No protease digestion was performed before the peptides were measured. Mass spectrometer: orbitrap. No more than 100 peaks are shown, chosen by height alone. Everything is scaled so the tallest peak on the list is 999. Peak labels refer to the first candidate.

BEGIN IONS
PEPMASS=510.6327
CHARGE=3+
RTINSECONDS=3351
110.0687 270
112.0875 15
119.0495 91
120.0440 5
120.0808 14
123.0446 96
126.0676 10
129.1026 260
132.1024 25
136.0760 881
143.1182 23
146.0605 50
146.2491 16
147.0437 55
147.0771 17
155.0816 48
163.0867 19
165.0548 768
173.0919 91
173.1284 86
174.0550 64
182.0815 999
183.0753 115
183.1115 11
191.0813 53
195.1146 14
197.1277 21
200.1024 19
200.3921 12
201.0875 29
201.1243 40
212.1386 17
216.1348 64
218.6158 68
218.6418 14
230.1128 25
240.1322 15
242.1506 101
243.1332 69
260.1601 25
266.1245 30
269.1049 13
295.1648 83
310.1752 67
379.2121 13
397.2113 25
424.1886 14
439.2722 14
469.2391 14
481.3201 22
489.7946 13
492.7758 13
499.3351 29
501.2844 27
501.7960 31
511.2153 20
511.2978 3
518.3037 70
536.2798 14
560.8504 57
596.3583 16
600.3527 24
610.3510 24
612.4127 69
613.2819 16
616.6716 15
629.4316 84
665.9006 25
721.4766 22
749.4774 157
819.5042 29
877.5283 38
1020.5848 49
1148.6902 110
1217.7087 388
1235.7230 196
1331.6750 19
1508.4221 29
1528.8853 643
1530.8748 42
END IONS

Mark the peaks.
182.08  y1
295.16  y2
499.34  b4
612.41  b5
749.48  b6
877.53  b7
439.27  b7++
489.79  b8++
518.30  b9++
1148.69  b10
1235.72  b11
481.32  b4-H2O
1217.71  b11-H2O
665.90  b12-H2O++
173.13  int(LS-CO)
183.11  int(LS-H2O)
201.12  int(LS)
230.11  int(QT)
266.12  int(HQ)
110.07  immonium H
112.09  immonium R-NH3
136.08  immonium Y

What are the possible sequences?
RTKLLHQTGLSLY
Confidence: 0.99

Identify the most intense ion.
The peak at m/z 182.0815 comes from y1, that is, the last residue (Y), charge 1+.

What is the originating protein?
Ethylmalonyl-CoA decarboxylase (ECHDC1, Q9NTX5), residues 20 to 32.